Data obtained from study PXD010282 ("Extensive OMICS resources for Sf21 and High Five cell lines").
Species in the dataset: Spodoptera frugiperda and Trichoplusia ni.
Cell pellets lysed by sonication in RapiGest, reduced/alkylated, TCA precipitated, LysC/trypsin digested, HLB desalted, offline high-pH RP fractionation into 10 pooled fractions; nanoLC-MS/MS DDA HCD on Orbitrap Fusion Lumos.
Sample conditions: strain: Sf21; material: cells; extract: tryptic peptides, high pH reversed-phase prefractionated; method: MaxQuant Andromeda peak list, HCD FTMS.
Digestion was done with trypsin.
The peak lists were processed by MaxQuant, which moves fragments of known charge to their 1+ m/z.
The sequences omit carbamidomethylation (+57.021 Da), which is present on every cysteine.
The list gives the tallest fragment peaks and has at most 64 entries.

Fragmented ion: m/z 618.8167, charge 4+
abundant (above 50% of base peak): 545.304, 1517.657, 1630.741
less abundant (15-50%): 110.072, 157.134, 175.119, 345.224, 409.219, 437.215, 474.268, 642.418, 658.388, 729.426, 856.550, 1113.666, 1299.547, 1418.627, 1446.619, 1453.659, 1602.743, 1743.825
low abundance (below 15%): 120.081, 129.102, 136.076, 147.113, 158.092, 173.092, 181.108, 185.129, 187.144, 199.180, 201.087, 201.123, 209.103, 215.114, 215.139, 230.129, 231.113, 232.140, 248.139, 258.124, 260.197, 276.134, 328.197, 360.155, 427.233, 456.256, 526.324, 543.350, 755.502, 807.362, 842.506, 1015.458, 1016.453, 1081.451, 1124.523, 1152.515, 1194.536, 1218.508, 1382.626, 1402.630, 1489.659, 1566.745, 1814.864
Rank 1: DIAHPASDAHHM(ox)FALLALAEIGR
Chance of being right: 99%
Calculated mass: 2471.2380 Da; Error: -0.1 ppm; Intensity explained: 79%; Cleavages seen: 15 of 22; Source protein: Cullin-associated NEDD8-dissociated protein 1 (LOC118274220, A0A2H1WDM1); Position in protein: 841-863; Species: Spodoptera frugiperda; Observed mass: 2471.238 Da
Fragment assignments: b14 at 1517.657 | y5 at 545.304 | b15 at 1630.741 | y4 at 474.268 | b13 at 1446.619 | y3 at 345.224 | immonium H at 110.072 | y6 at 658.388 | b4 at 437.215 | y7 at 729.426 | b12 at 1299.547 | b16 at 1743.825 | a13 at 1418.627 | b14-CH4SO at 1453.659 | int. IA-CO at 157.134 | y1 at 175.119 | a15 at 1602.743 | a4 at 409.219 | immonium F at 120.081 | b11 at 1152.515 | y2 at 232.140 | int. IA at 185.129 | b15-CH4SO at 1566.745 | a14 at 1489.659 | b17 at 1814.864 | int. AE at 201.087 | a2 at 201.123 | b8 at 807.362 | y2-NH3 at 215.114 | y3-NH3 at 328.197 | y4-H2O at 456.256 | y1-NH3 at 158.092 | y8 at 842.506 | int. AE-CO at 173.092 | b13-CH4SO at 1382.626 | int. AH at 209.103 | b10 at 1015.458 | a11 at 1124.523 | int. AH-CO at 181.108